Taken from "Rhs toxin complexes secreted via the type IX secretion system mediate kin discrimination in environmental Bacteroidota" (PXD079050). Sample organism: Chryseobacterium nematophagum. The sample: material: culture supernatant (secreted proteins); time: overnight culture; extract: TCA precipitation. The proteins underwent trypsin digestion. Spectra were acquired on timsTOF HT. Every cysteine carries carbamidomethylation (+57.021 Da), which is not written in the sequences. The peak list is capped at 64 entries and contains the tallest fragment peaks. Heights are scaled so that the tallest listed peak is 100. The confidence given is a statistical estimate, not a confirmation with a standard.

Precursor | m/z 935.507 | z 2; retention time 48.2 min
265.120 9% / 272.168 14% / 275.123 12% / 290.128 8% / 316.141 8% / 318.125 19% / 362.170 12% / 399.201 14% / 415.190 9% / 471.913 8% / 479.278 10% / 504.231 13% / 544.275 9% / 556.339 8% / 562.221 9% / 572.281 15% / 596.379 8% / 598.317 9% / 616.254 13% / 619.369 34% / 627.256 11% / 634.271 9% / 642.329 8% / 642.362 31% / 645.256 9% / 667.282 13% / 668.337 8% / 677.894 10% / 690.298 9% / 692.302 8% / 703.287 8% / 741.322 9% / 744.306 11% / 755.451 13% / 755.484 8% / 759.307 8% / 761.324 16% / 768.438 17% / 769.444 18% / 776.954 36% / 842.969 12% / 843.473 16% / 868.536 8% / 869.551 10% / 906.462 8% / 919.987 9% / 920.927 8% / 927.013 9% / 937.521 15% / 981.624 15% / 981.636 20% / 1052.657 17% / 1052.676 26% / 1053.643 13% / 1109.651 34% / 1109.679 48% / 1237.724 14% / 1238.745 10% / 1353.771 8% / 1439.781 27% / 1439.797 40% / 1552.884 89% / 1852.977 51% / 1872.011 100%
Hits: {"WMLSDGAGALLLQNKPR": "99%"}
PTMs: none | Share of listed intensity explained: 39% | Residues whose order the peaks leave open: W1-M2, S4-D5, Q13-K15, P16-R17
Labelled peaks: 272.17 -> y2; 642.36 -> y5; 755.45 -> y6; 868.54 -> y7; 981.62 -> y8; 1052.66 -> y9; 1109.68 -> y10; 1237.72 -> y12; 619.37 -> y12++; 1439.80 -> y14; 1552.88 -> y15; 776.95 -> y15++; 318.13 -> b2; 690.30 -> b6; 761.32 -> b7; 768.44 -> y15-NH3++; 290.13 -> a2